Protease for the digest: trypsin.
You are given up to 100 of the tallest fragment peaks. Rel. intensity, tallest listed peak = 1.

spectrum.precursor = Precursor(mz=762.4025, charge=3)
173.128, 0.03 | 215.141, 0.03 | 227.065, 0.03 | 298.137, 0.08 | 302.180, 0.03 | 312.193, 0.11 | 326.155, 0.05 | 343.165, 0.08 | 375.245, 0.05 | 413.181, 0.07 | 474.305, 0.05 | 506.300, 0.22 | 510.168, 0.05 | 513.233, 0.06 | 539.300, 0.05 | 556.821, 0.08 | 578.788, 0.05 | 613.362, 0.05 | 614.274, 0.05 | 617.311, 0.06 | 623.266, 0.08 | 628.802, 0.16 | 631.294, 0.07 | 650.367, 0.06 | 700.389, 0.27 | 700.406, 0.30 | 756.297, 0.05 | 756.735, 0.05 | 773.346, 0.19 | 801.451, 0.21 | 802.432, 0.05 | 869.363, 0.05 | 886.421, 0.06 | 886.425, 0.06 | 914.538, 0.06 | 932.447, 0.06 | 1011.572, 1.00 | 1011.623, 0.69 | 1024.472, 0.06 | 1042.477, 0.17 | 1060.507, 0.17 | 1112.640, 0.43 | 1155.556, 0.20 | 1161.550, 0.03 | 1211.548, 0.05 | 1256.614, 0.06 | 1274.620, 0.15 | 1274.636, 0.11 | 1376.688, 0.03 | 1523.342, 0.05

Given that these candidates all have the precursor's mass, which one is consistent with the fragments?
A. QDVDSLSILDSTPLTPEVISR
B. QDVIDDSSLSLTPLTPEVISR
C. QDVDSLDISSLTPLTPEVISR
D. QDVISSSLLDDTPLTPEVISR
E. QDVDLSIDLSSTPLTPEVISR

The answer is C, QDVDSLDISSLTPLTPEVISR. Matched b and y ions per candidate: 11 for A, 13 for B, 15 for C, 11 for D and 13 for E.

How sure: 0.99
Peaks accounted for:
1011.572,y9
1112.640,y10
700.406,y6
700.389,y13^2+
506.300,y9^2+
801.451,y7
1155.556,b11-H2O
773.346,b7
1060.507,b10
1042.477,b10-H2O
1274.620,b12
312.193,int(LTP)
343.165,b3
556.821,y10^2+
1256.614,b12-H2O
886.421,b8
914.538,y8
375.245,y3
474.305,y4
613.362,y11^2+
756.297,b7-NH3
756.735,parent-NH3^3+
215.141,int(LT)
227.065,b2-NH3
302.180,y5^2+